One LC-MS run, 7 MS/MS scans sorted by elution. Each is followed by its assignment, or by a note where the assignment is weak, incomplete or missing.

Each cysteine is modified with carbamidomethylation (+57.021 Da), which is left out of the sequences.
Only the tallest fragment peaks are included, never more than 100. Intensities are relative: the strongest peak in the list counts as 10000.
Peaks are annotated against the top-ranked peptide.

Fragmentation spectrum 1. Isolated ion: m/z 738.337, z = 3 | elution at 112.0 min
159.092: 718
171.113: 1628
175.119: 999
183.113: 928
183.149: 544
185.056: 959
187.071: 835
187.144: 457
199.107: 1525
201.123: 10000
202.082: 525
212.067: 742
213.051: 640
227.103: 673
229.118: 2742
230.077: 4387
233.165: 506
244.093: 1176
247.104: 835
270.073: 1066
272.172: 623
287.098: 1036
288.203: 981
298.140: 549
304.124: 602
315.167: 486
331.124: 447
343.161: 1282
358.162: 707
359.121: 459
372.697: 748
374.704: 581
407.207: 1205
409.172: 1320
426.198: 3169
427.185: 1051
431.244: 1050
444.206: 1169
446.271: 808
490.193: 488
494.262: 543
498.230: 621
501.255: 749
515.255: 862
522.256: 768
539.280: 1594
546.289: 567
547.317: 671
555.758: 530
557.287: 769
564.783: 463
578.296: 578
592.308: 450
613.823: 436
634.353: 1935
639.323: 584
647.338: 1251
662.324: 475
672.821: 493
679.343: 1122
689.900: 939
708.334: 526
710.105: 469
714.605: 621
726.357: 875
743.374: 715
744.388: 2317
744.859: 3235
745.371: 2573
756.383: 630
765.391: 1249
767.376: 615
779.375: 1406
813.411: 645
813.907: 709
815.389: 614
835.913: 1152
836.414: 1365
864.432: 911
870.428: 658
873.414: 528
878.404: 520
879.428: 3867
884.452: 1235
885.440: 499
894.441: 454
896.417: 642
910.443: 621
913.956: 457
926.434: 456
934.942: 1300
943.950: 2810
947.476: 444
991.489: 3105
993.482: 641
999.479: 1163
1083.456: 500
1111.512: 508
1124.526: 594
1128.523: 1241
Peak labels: y1 (175.119), y4 (446.271), y5 (547.317), y6 (634.353), y7 (765.391), y8 (894.441), y9 (991.489), y13(2+) (744.859), b2 (229.118), b3 (358.162), y14-H3PO4(2+) (779.375), y15-H3PO4(2+) (835.913), y16-H3PO4(2+) (879.428), y17-H3PO4(2+) (943.950), b4-H2O (427.185), b10-H3PO4 (1124.526), a2 (201.123), int(PRED) (498.230), y15-H3PO4(2+) isotope (836.414)
Rank 1: DLESLS[+79.9663]PREDPEMSTALSR (90%)
Mods: phosphorylation on S6 | Monoisotopic mass: 2211.9719 Da | Neutral mass: 2211.989 Da

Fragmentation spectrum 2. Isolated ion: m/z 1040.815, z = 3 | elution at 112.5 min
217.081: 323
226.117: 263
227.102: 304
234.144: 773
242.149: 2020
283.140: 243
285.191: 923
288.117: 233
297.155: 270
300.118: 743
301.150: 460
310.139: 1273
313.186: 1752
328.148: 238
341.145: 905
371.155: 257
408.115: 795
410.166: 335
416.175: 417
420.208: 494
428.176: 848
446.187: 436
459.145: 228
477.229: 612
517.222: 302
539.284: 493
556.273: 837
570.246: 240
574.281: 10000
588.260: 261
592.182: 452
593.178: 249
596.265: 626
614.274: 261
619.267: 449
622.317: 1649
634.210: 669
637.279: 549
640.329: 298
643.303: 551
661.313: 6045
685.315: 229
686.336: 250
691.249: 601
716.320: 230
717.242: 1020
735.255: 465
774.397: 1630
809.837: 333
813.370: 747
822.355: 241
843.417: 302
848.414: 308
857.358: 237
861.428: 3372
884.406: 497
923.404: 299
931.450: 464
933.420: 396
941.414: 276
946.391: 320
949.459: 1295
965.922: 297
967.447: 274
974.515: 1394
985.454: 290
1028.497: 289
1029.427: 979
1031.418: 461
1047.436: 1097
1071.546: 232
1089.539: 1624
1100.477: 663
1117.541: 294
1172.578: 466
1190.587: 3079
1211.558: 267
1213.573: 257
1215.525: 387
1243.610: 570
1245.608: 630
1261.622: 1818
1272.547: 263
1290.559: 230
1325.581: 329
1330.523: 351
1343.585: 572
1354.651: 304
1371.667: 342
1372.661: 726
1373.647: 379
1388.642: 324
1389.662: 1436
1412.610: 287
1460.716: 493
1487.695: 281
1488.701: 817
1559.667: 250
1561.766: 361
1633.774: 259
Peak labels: y2 (234.144), y4 (420.208), y5 (477.229), y6 (574.281), y7 (661.313), y8 (774.397), y9 (861.428), y10 (974.515), y11 (1089.539), y12 (1190.587), y13 (1261.622), y15 (1460.716), y16 (1561.766), b3 (242.149), b4 (313.186), b6 (539.284), b9 (946.391), b10 (1047.436), b12 (1215.525), b13 (1272.547), b14 (1343.585), b16 (1559.667), y6-H2O (556.273), y7-H2O (643.303), y9-H2O (843.417), y12-H2O (1172.578), y13-H2O (1243.610), y14-H2O (1371.667), y14-NH3 (1372.661), y14-H2O(2+) (686.336), y22-H2O(2+) (1028.497), b7-H3PO4 (622.317), b9-H3PO4 (848.414), b10-H3PO4 (949.459), b10-H2O (1029.427), b12-H3PO4 (1117.541), b14-H3PO4 (1245.608), b14-H2O (1325.581), b15-H2O (1412.610), b18-H3PO4 (1633.774), a4 (285.191), int(SE) (217.081), int(PAG) (226.117), int(PE) (227.102), int(TAQ-H2O) (283.140), int(ASE) (288.117), int(PAGA) (297.155), int(TAQ) (301.150), int(PET-H2O) (310.139), int(PET) (328.148), int(PGGE) (341.145), int(PET[+79.9663]) (408.115), int(QATD) (416.175), int(PGGES) (428.176), int(PET[+79.9663]PE) (634.210), int(PET[+79.9663]PET) (735.255)
Rank 1: AGLAPET[+79.9663]PETPAGASETAQATDLSLSPGGESK (65%) / AGLAPETPET[+79.9663]PAGASETAQATDLSLSPGGESK (30%)
Neutral mass: 3119.423 Da

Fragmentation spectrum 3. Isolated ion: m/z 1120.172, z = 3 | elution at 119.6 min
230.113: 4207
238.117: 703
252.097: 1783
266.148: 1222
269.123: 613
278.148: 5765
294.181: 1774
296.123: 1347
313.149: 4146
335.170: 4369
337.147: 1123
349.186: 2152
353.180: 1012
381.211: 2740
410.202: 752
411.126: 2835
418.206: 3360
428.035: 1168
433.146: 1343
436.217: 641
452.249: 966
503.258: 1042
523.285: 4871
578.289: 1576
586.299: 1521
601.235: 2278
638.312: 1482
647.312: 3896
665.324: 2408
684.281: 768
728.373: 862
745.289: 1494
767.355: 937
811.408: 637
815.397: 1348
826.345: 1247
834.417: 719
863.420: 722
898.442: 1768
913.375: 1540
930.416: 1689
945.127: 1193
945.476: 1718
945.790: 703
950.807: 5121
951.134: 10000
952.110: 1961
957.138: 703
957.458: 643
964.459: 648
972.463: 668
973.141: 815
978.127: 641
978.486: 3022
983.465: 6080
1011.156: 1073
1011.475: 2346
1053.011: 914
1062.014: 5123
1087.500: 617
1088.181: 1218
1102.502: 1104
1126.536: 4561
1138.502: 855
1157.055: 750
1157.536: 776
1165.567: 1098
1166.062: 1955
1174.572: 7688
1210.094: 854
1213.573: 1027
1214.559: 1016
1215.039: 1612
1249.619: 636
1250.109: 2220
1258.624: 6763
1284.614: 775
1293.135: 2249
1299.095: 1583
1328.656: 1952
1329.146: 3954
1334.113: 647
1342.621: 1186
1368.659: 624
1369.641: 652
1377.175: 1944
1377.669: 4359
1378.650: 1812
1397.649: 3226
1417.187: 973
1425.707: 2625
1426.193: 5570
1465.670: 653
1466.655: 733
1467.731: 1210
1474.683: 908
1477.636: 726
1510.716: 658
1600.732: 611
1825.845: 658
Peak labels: y2 (294.181), y3 (381.211), y4 (452.249), y5 (523.285), y6 (638.312), y7 (767.355), y8 (930.416), y10 (1126.536), y11 (1213.573), y13 (1397.649), y16(2+) (898.442), y19(2+) (1062.014), y21(2+) (1174.572), y22(2+) (1210.094), y23(2+) (1258.624), y27(2+) (1474.683), b2 (230.113), b3 (411.126), b22(2+) (1215.039), y9-H2O (1011.475), y19-H2O(2+) (1053.011), y21-H2O(2+) (1165.567), y23-H2O(2+) (1249.619), y23-NH3(2+) (1250.109), y24-H3PO4(2+) (1293.135), y26-H3PO4(2+) (1377.175), y27-H3PO4(2+) (1425.707), y27-H2O(2+) (1465.670), b3-H3PO4 (313.149), b4-H3PO4 (410.202), b6-H3PO4 (578.289), b7-H3PO4 (745.289), b9-H3PO4 (913.375), precursor-H3PO4(3+) (1087.500), int(PPA) (266.148), int(PPAS[+79.9663]) (433.146), int(PPAS[+79.9663]PA) (601.235), y21-H2O(2+) isotope (1166.062), y26-H3PO4(2+) isotope (1377.669)
Rank 1: TQT[+79.9663]PPAS[+79.9663]PAPQPTEERLPSSPVYEDAASFK (95%)
Mods: phosphorylation on T3 and phosphorylation on S7 | Monoisotopic mass: 3357.4843 Da | Neutral mass: 3357.494 Da

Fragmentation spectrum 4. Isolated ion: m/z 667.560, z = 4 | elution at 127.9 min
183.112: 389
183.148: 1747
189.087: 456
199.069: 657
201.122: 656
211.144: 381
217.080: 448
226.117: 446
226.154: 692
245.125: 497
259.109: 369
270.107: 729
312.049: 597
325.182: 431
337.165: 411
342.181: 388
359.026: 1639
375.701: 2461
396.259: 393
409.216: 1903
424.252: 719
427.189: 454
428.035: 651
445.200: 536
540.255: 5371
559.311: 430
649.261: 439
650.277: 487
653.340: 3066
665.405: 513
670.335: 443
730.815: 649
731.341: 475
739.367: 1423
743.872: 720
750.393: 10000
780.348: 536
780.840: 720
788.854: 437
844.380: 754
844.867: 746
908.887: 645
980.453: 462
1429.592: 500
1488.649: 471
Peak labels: y3 (409.216), y4 (540.255), y5 (653.340), y6 (750.393), y6(2+) (375.701), b5 (445.200), b7 (670.335), b13(2+) (730.815), b14(2+) (780.348), b15(2+) (844.380), b16(2+) (908.887), y2-NH3 (245.125), b5-H2O (427.189), b8-H3PO4 (739.367), int(PL-CO) (183.148), int(PL) (211.144), int(PK) (226.154), int(PLM) (342.181)
Rank 1: SGAQTPKS[+79.9663]PPEHYVQETPLMFSR (65%) / SGAQTPKSPPEHY[+79.9663]VQETPLMFSR (15%) / SGAQT[+79.9663]PKSPPEHYVQETPLMFSR (5%)
Neutral mass: 2666.211 Da

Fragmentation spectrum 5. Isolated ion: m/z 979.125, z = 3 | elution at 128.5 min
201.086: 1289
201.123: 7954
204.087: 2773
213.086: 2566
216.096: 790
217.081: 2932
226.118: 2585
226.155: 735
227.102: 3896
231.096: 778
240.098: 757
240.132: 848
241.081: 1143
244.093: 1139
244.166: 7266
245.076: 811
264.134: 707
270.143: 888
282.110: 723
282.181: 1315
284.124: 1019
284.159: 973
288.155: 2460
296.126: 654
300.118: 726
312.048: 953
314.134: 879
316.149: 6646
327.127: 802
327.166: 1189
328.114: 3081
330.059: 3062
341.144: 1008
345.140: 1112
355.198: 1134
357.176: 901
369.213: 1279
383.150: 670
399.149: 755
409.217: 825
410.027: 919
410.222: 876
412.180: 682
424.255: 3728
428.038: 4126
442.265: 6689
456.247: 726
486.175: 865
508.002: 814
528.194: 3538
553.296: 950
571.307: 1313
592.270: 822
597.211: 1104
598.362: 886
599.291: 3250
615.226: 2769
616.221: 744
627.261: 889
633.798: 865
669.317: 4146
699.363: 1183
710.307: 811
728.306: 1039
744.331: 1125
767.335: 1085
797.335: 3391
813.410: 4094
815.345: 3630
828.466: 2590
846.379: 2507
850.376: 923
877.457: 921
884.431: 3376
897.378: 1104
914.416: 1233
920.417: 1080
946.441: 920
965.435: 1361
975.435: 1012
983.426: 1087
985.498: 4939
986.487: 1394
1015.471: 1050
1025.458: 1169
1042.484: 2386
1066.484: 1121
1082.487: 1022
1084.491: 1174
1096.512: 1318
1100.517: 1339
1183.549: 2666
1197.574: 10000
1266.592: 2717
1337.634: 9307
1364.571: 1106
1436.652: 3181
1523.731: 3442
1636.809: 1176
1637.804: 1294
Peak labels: y2 (244.166), y4 (442.265), y5 (571.307), y6 (699.363), y7 (813.410), y9 (985.498), y10 (1100.517), y11 (1197.574), y11(2+) (599.291), y12 (1364.571), b2 (201.123), b3 (288.155), b8 (815.345), y2-H2O (226.155), y4-H2O (424.255), y5-H2O (553.296), y12-H3PO4 (1266.592), y12-H3PO4(2+) (633.798), y13-H3PO4 (1337.634), y13-H3PO4(2+) (669.317), y15-H3PO4 (1523.731), y16-H3PO4 (1636.809), b3-H2O (270.143), b8-H2O (797.335), b12-H2O (1183.549), int(AE) (201.086), int(PD) (213.086), int(ES) (217.081), int(EP) (227.102), int(SPD-H2O) (282.110), int(PDT-H2O) (296.126), int(SPD) (300.118), int(PDT) (314.134), int(PDD) (328.114), int(PDDA) (399.149), int(PDDAE) (528.194), int(PDDAES) (615.226), y16-H3PO4 isotope (1637.804)
Rank 1: SLSPDDAESLSVLSVAS[+79.9663]PDTANQEPTPK (99%)
Mods: phosphorylation on S17 | Monoisotopic mass: 2934.3383 Da | Neutral mass: 2934.353 Da

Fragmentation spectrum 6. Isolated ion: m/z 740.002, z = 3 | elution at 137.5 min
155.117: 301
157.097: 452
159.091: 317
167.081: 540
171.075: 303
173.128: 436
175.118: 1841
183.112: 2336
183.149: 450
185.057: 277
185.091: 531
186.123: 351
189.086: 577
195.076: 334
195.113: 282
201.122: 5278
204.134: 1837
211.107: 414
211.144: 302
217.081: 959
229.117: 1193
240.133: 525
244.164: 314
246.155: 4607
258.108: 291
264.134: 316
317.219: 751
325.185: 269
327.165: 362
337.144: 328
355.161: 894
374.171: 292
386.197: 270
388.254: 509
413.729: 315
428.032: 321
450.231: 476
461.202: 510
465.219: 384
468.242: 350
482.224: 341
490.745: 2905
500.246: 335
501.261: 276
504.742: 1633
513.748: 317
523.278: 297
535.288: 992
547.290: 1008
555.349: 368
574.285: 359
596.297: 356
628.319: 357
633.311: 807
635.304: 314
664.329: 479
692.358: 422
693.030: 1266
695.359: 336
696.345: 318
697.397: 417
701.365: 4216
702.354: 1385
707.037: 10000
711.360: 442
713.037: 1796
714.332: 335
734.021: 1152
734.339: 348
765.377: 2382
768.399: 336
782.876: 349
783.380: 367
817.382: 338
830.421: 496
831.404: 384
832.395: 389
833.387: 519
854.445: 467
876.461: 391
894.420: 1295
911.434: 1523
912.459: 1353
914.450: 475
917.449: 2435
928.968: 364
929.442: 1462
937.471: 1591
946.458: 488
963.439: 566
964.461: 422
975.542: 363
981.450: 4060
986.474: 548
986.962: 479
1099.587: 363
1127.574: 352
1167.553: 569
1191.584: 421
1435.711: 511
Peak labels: y2 (204.134), y3 (317.219), y4 (388.254), y5 (535.288), y6 (664.329), y7 (765.377), y8 (894.420), y9 (981.450), y11 (1191.584), y11(2+) (596.297), b2 (229.117), y2-H2O (186.123), y8-CH4SO (830.421), y9-CH4SO (917.449), y9-H2O (963.439), y9-H2O(2+) (482.224), y18-H3PO4(2+) (946.458), b2-H2O (211.107), b4-H2O (355.161), b5-H2O (468.242), b7-H2O (711.360), b9-H3PO4 (929.442), b9-H3PO4(2+) (465.219), b10-H3PO4(2+) (513.748), a2 (201.122), int(EM[+15.9949]AL) (461.202)
Rank 1: EVGSLKDMS[+79.9663]PLSETEM[+15.9949]ALGK (70%) / EVGS[+79.9663]LKDMSPLSETEM[+15.9949]ALGK (20%)
Neutral mass: 2216.984 Da

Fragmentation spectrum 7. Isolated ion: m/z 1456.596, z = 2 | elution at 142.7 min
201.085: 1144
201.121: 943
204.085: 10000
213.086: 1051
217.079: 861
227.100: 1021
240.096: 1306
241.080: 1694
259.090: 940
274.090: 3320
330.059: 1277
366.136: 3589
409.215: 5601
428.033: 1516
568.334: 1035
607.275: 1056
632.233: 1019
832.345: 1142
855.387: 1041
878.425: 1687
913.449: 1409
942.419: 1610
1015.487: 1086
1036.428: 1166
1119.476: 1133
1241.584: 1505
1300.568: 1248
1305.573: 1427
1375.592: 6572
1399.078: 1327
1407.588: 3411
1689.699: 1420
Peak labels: y3 (409.215), y7 (855.387), y8 (942.419), y11 (1305.573), b2 (217.079), y5-CH4SO (607.275), y8-CH4SO (878.425), b6-H2O (632.233), b8-H2O (832.345), precursor-H3PO4(2+) (1407.588)
Rank 1: SEQSSMSIEFGQES[+79.9663]PEHSLAM[+15.9949]DFSR (50%)
Neutral mass: 2911.177 Da

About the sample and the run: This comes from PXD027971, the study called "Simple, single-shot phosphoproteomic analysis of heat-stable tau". The study's record names Macaca mulatta and Rattus norvegicus. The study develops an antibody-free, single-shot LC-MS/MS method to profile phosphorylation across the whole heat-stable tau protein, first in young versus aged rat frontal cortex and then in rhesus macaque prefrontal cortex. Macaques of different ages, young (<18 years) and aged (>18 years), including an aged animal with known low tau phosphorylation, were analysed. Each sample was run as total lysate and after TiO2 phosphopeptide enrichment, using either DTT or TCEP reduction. Conditions of this sample: material: dorsolateral prefrontal cortex; time: 28.6 years of age; age group: aged; extract: heat-stable fraction, TiO2 phosphopeptide enrichment. The enzyme used for digestion was trypsin. Spectrometer: Q Exactive.